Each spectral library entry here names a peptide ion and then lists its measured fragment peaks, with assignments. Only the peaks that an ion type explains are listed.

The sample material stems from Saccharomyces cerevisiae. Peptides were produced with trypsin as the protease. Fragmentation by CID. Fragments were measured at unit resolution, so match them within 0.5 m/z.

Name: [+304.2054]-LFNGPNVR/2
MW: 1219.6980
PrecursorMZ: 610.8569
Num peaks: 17
175.00 8 y1
371.13 9 y3-NH3
390.26 24 a1
418.16 88 b1
485.10 15 y4
542.24 36 y5
565.25 34 b2
602.23 53 parent-H2O(2+)
639.18 7 y6-NH3
656.15 30 y6
679.22 31 b3
736.42 29 b4
803.36 100 y7
947.38 32 b6
948.35 10 b6 isotope
1046.55 77 b7
1047.54 9 b7 isotope
How sure: 99%

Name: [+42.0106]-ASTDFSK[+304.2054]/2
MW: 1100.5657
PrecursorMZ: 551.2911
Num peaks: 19
284.08 6 b3-H2O
302.05 4 b3
399.02 17 b4-H2O
417.04 41 b4
418.01 2 b4 isotope
442.18 3 y5-H2O(2+)
451.26 92 y1
452.15 5 y1 isotope
494.69 36 y6(2+)
520.29 3 y2-H2O
538.27 100 y2
539.37 3 y2 isotope
542.19 59 parent-H2O(2+)
564.12 64 b5
565.25 3 b5 isotope
633.12 3 b6-H2O
651.28 73 b6
685.45 46 y3
800.36 11 y4
How sure: 99%

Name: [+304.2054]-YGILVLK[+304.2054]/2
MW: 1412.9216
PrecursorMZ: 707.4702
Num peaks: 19
440.17 17 a1
451.14 87 y1
452.18 6 y1 isotope
468.19 51 b1
469.08 4 b1 isotope
525.18 28 b2
564.30 97 y2
565.34 9 y2 isotope
638.28 86 b3
663.28 83 y3
698.34 15 parent-H2O(2+)
751.38 70 b4
752.56 7 b4 isotope
776.48 84 y4
850.52 100 b5
889.69 24 y5
945.46 8 b6-H2O
946.70 63 y6
963.66 70 b6
How sure: 95%
Close rivals: [+304.2054]-YGLLVIK[+304.2054], 5%